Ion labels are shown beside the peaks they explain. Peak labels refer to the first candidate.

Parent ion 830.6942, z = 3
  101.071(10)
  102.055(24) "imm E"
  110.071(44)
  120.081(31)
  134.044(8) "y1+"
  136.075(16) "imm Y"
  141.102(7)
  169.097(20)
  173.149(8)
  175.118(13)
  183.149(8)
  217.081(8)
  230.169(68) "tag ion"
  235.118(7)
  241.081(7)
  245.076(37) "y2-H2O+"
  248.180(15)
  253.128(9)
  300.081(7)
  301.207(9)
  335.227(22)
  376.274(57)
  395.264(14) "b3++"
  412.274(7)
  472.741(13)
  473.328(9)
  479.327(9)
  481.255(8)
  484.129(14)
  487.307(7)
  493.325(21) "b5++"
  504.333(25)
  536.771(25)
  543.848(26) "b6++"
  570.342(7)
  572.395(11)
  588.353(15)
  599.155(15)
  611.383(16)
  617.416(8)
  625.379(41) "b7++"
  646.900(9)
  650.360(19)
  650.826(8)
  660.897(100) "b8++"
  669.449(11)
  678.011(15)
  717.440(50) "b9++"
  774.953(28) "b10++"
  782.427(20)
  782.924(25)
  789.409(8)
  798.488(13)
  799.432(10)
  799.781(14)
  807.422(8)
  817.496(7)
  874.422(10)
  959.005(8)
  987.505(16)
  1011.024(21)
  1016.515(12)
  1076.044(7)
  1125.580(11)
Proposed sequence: (+229.16)-TTK(+229.16)PVTYALDS(+79.97)DS(+79.97)DDED 0.99
Modified residues: a TMT 6/10/11-plex tag on the N-terminus, a TMT 6/10/11-plex tag on K3, phosphorylation on S11 and phosphorylation on S13
Calculated mass: 2489.0541 Da
Error: +2.7 ppm
Share of listed intensity explained: 37%
Cleavages seen: 8 of 16
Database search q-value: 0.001
Protein's organism: Danio rerio
Measured neutral mass: 2489.061 Da
Residues whose order the peaks leave open: T1-K3, P4-V5, S11-E16

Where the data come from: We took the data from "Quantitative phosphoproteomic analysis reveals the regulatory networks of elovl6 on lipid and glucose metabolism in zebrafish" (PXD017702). Sample from Danio rerio. Enzyme: trypsin. The peptide ions were fragmented by HCD; the mass spectrometer was Q Exactive Plus.